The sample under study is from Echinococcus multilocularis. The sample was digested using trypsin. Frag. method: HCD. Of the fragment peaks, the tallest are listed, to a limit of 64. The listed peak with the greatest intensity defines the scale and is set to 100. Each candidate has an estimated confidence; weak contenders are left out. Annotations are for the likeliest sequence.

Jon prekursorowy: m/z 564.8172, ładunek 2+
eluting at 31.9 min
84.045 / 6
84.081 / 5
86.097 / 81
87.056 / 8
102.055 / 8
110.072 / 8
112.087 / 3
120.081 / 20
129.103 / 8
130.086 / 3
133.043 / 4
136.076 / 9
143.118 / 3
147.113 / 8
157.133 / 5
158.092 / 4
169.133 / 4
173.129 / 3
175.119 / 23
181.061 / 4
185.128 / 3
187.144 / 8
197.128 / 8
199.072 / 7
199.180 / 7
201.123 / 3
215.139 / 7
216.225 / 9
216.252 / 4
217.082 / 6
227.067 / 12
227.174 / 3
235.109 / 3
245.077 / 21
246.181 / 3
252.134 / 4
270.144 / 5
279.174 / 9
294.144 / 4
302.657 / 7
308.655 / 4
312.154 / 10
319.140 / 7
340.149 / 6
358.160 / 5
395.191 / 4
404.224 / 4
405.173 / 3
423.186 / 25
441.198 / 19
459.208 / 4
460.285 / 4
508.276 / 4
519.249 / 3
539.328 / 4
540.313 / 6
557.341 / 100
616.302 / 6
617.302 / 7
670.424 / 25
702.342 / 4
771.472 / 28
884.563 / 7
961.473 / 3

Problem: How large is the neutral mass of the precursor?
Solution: Mass (neutral) 1127.620 Da, computed as (m/z − 1.00728) × 2.

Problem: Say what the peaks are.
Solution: immonium E-H2O = 84.045; immonium L/I = 86.097; a1 = 102.055; immonium R-NH3 = 112.087; int(AI-CO) = 157.133; y1-NH3 = 158.092; y1 = 175.119; int(AI) = 185.128; int(LT-CO) = 187.144; int(LT-H2O) = 197.128; int(LT) = 215.139; a2 = 217.082; b2-H2O = 227.067; b2 = 245.077; int(PTA-H2O) = 252.134; int(PTA) = 270.144; y5++ = 279.174; b3-H2O = 340.149; b3 = 358.160; b4-H2O = 441.198; b4 = 459.208; y4 = 460.285; y5-H2O = 539.328; y5-NH3 = 540.313; y5 = 557.341; y6 = 670.424; y7 = 771.472; y8 = 884.563

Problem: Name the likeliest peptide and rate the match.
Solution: EDLTLPTAIR (prob. 0.99)

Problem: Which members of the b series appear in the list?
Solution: b2, b3 and b4.

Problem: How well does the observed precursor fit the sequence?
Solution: The calculated m/z is 564.8166, so the error is +1.1 ppm.